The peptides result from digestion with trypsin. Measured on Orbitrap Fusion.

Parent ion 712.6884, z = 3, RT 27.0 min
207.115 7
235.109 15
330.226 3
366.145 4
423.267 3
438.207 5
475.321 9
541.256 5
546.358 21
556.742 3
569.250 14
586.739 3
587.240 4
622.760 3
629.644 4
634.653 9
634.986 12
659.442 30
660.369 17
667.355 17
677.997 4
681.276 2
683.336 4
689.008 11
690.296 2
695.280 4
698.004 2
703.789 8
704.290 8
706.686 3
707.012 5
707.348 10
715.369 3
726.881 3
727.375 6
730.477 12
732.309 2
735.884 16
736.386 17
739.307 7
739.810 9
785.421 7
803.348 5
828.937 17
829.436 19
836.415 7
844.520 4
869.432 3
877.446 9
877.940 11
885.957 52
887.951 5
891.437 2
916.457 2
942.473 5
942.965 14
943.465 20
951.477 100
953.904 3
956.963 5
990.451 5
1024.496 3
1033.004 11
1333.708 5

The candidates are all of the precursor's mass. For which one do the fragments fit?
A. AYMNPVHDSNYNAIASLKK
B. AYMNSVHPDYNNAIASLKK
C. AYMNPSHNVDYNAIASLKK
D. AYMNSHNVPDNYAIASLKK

The answer is B, AYMNSVHPDYNNAIASLKK. b and y ions that find a matching peak: 14 for A, 19 for B, 14 for C and 15 for D.

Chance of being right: 0.99
Fragment assignments:
y17++: 951.477
y16++: 885.957
y6: 659.442
y5: 546.358
y17-NH3++ isotope: 943.465
y15++ isotope: 829.436
y12++: 667.355
y13++ isotope: 736.386
y15++: 828.937
y13++: 735.884
b2: 235.109
y17-NH3++: 942.965
y17+++ isotope: 634.986
y7: 730.477
y18+++: 689.008
y18++: 1033.004
prec-NH3+++ isotope: 707.348
y17+++: 634.653
b13++ isotope: 739.810
y4: 475.321
y16-NH3++: 877.446
b12++ isotope: 704.290
b12++: 703.789
b13++: 739.307
y14++: 785.421
y13-NH3++: 727.375
internal NSVH: 438.207
y12: 1333.708
prec-NH3+++: 707.012
b7: 803.348
y17-H2O++: 942.473
y8: 844.520
b3: 366.145
b12-NH3++: 695.280
y6++: 330.226
y18-NH3++: 1024.496
prec-H2O+++: 706.686
y13-H2O++: 726.881